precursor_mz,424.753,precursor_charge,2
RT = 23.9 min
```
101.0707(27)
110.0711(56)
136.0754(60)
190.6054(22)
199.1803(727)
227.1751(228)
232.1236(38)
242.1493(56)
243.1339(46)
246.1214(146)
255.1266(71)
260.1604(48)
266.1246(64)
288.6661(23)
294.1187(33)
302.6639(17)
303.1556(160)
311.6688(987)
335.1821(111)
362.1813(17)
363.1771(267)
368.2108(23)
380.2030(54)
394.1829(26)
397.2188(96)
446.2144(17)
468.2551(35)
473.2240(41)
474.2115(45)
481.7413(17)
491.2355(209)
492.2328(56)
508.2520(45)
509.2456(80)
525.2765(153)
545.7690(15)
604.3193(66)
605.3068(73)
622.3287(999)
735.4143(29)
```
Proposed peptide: ILPGAHQL (99%)
Modified residues: none
Chemical formula: C39H65N11O10
Calculated mass: 847.4916 Da
Share of listed intensity explained: 82%
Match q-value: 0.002
Protein: NADH-quinone oxidoreductase subunit L (nuoL, A0A0D8FYQ5)
Position in protein: 202-209
Species: Ferrimicrobium acidiphilum
Observed mass: 847.491 Da
Specificity: one end was not made by the enzyme
Labelled peaks:
```
101.0707(27) (imm(Q))
110.0711(56) (imm(H))
136.0754(60) (unknown)
190.6054(22) (unknown)
199.1803(727) (a2)
227.1751(228) (b2)
232.1236(38) (unknown)
242.1493(56) (y2-H2O)
243.1339(46) (y2-NH3)
246.1214(146) (unknown)
255.1266(71) (unknown)
260.1604(48) (y2)
266.1246(64) (int HQ)
288.6661(23) (unknown)
294.1187(33) (unknown)
302.6639(17) (unknown)
303.1556(160) (y6-NH3++)
311.6688(987) (y6++)
335.1821(111) (unknown)
362.1813(17) (unknown)
363.1771(267) (int PGAH)
368.2108(23) (y7++)
380.2030(54) (unknown)
394.1829(26) (int GAHQ)
397.2188(96) (y3)
446.2144(17) (unknown)
468.2551(35) (y4)
473.2240(41) (unknown)
474.2115(45) (unknown)
481.7413(17) (unknown)
491.2355(209) (int PGAHQ)
492.2328(56) (unknown)
508.2520(45) (y5-NH3)
509.2456(80) (unknown)
525.2765(153) (y5)
545.7690(15) (unknown)
604.3193(66) (unknown)
605.3068(73) (y6-NH3)
622.3287(999) (y6)
735.4143(29) (y7)
```

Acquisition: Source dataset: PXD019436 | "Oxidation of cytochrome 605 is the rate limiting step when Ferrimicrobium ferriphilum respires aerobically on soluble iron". The biological material was derived from Ferrimicrobium acidiphilum DSM 19497. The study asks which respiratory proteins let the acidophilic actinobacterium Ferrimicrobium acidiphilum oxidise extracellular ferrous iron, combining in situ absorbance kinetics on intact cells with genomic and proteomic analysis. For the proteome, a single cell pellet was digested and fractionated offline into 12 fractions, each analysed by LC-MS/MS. Proteolysis was carried out with trypsin. The instrument was Orbitrap Fusion, and the fragmentation method was HCD.